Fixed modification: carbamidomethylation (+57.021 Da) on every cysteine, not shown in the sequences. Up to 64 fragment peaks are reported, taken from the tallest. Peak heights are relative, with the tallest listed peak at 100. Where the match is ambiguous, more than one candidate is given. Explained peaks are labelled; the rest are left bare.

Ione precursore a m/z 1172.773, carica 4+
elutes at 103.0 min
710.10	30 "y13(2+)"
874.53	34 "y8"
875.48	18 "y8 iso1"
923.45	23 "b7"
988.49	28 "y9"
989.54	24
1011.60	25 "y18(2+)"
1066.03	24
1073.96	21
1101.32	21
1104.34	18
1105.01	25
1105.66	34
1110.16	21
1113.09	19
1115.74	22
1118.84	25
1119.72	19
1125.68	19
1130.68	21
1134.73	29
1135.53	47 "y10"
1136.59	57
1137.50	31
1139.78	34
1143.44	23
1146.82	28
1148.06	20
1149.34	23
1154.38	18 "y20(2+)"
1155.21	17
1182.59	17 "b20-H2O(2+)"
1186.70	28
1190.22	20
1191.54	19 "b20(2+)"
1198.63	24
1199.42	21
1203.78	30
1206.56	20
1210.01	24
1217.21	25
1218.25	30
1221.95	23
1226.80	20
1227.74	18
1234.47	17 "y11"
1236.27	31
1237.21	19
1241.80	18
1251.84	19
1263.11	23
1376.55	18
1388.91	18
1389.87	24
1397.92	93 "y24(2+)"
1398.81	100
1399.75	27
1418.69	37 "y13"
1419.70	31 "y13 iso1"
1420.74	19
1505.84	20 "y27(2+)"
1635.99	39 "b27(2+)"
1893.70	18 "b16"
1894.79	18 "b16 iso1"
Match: AWWSNMFSFDNYEGSAPN[+0.9840]LYVWNDMNEPSVFNGPEVTMLK
ID confidence: 0.25
Other contenders: AWWSNMFSFDN[+0.9840]YEGSAPNLYVWNDMNEPSVFNGPEVTMLK - 0.20; AWWSNMFSFDNYEGSAPNLYVWNDMNEPSVFNGPEVTMLK at M+1 - 0.15; AWWSNMFSFDNYEGSAPNLYVWN[+0.9840]DMNEPSVFNGPEVTMLK - 0.10; another sequence or form - 0.30
Measured neutral mass: 4687.063 Da

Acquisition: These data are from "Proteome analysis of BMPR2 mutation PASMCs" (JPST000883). Organism: Mus musculus. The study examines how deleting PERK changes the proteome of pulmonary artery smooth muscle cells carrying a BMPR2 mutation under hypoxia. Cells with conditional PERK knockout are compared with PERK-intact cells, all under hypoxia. Conditions of this sample: material: pulmonary artery smooth muscle cells; treatment: hypoxia. The sample was digested using trypsin. Mass spectrometer used: Orbitrap Fusion ETD. Low-resolution MS/MS; allow 0.5 m/z on fragment masses.